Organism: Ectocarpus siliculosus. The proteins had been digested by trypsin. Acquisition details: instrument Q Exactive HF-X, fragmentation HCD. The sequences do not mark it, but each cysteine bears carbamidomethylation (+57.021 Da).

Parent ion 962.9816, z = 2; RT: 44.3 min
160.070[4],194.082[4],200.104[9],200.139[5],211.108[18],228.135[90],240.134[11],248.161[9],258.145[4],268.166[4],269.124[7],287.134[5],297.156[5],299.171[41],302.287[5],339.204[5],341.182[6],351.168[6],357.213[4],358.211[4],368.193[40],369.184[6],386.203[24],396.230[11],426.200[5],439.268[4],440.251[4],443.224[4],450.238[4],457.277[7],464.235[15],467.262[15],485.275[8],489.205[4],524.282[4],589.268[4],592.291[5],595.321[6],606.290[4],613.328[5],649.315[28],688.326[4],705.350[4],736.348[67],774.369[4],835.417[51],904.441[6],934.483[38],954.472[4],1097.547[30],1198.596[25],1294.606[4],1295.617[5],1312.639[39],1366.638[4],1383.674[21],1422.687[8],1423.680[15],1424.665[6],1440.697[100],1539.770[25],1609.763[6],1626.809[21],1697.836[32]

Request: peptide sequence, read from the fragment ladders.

From precursor m/z 962.9816 and charge 2+, the neutral mass comes to 1923.949 Da.

The y series goes from the C-terminus, and its starting value is water plus a proton (19.018):
y2 248.161: +229.143 = a gap, perhaps K + T
y4 464.235: +216.074 = a gap, perhaps D + T, or E + S
y5 592.291: +128.056 = Q
y6 649.315: +57.024 = G
y7 736.348: +87.033 = S
y8 835.417: +99.069 = V
y9 934.483: +99.066 = V
y10 1097.547: +163.064 = Y
y11 1198.596: +101.049 = T
y12 1312.639: +114.043 = N
y13 1383.674: +71.035 = A
y14 1440.697: +57.023 = G
y15 1539.770: +99.073 = V
y16 1626.809: +87.039 = S
y17 1697.836: +71.027 = A
From the final y ion to the whole peptide (MH+): 227.12 = a gap, perhaps A + R, or L/I + N, or Q + V

b series, reading in from the N-terminus, initial value a proton (1.007):
b2 228.135: +227.128 = a gap, perhaps A + R, or L/I + N, or Q + V
b3 299.171: +71.036 = A
b4 386.203: +87.032 = S
b5 485.275: +99.072 = V
b 613.328: +128.053 = a gap, perhaps Q, or A + G

Reading, N- to C-terminus: [227.128 Da]ASVGANTYVVSGQ[216.074 Da][229.143 Da] (unresolved stretches are given as masses).

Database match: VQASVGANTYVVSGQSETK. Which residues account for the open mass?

227.128 Da is VQ, whose residues add up to 227.127.
216.074 Da is SE, whose residues add up to 216.075.
229.143 Da is TK, whose residues add up to 229.143.
Whole peptide: calculated 1923.954 Da, measured 1923.949.

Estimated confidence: 99%
Peak labels: y(2) = 248.161, y(4) = 464.235, y(5) = 592.291, y(6) = 649.315, y(7) = 736.348, y(8) = 835.417, y(9) = 934.483, y(10) = 1097.547, y(11) = 1198.596, y(12) = 1312.639, y(13) = 1383.674, y(14) = 1440.697, y(15) = 1539.770, y(16) = 1626.809, y(17) = 1697.836, b(2) = 228.135, b(3) = 299.171, b(4) = 386.203, b(5) = 485.275, b(7) = 613.328, y(12)-NH3 = 1295.617, y(13)-NH3 = 1366.638, y(14)-H2O = 1422.687, y(14)-NH3 = 1423.680, y(16)-NH3 = 1609.763, y(18)-H2O++ = 904.441, b(2)-NH3 = 211.108, b(4)-H2O = 368.193, b(5)-H2O = 467.262, b(6)-H2O = 524.282, b(7)-H2O = 595.321, a(2) = 200.139, a(4) = 358.211, a(5) = 457.277, parent-NH3++ = 954.472, int QA = 200.104, int ASV-H2O = 240.134, int ASV = 258.145, int QAS-H2O = 269.124, int QAS = 287.134